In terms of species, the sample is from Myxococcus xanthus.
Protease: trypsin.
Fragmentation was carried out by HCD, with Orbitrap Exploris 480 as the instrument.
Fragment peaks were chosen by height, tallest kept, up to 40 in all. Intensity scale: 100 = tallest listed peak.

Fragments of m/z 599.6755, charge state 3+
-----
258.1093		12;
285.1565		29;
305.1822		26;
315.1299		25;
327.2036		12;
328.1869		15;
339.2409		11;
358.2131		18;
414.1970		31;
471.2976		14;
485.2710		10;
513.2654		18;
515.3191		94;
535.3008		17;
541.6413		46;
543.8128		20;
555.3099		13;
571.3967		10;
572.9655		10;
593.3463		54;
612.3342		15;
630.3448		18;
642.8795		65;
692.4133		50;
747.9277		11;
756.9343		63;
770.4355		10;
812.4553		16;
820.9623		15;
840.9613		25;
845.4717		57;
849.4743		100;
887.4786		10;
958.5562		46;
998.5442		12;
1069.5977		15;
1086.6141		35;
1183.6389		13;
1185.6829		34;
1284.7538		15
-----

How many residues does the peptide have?
Length: 17 residues.

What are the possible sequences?
VGQEVVVQISKDPIGTK
Confidence: near certain
Close rivals: none

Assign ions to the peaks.
305.1822 -> y3; 515.3191 -> y5; 630.3448 -> y6; 845.4717 -> y8; 958.5562 -> y9; 1086.6141 -> y10; 543.8128 -> y10^2+; 1185.6829 -> y11; 593.3463 -> y11^2+; 1284.7538 -> y12; 642.8795 -> y12^2+; 692.4133 -> y13^2+; 756.9343 -> y14^2+; 820.9623 -> y15^2+; 849.4743 -> y16^2+; 285.1565 -> b3; 414.1970 -> b4; 513.2654 -> b5; 612.3342 -> b6; 1069.5977 -> y10-NH3; 535.3008 -> y10-NH3^2+; 747.9277 -> y14-H2O^2+; 812.4553 -> y15-NH3^2+; 840.9613 -> y16-NH3^2+; 485.2710 -> a5; 258.1093 -> internal-QE; 315.1299 -> internal-GQE; 327.2036 -> internal-VVQ; 328.1869 -> internal-EVV

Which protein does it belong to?
Rne/Rng family ribonuclease (HNV28_12170, A0A7Y4IGY4), residues 360 to 376; the same sequence is also encoded elsewhere (other genes: 1).